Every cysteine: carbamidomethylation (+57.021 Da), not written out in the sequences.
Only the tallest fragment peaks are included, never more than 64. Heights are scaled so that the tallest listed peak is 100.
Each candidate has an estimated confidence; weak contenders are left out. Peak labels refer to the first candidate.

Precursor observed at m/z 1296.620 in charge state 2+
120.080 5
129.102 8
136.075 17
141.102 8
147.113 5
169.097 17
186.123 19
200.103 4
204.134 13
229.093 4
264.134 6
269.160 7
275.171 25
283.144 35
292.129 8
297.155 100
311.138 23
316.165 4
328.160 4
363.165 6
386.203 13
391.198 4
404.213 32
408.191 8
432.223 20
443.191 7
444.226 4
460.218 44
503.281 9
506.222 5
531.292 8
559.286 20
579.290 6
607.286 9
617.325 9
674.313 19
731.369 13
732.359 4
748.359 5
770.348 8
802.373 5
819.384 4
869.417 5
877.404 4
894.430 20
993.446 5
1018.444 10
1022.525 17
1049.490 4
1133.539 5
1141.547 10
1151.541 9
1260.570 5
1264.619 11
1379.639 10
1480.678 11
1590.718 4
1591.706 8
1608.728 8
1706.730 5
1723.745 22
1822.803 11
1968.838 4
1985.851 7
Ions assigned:
147.11: y1
204.13: y2
275.17: y3
404.21: y4
503.28: y5
617.33: y6
731.37: y7
894.43: y8
1022.53: y9
1141.55: y20(2+)
311.14: b2
408.19: b3
607.29: b5
770.35: b6
869.42: b7
129.10: y1-18
186.12: y2-18
386.20: y4-18
877.40: y8-17
732.36: y13-17(2+)
283.14: a2
579.29: a5
297.16: int. PAQ
316.17: int. FPA
328.16: int. NNV
363.17: int. AQY
391.20: int. QYV
444.23: int. FPAQ
460.22: int. PAQY
506.22: int. QYVD
559.29: int. PAQYV
674.31: int. PAQYVD
120.08: immonium F
136.08: immonium Y
Candidate: YFPAQYVDQTDLEKYNNVEAGK (very high)
Elemental formula: C117H170N28O39
Theoretical neutral mass: 2591.2180 Da
Intensity explained: 69%
Backbone bonds with an ion: 14 of 21
Source protein: Hydroxymethylglutaryl-CoA synthase, mitochondrial (HMGCS2, P54868)
Species: Homo sapiens
Observed mass: 2591.225 Da
Order not fixed by the main ion series: Y1-F2, A4-Q5, D8-E13

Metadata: Organism(s): Homo sapiens. The sample: clinical group: histologically normal; time: fetal; material: liver; extract: basic reversed-phase peptide fractionation; method: basic reversed-phase fractionation, LTQ Orbitrap Elite; fraction: 06. Fragmentation: HCD.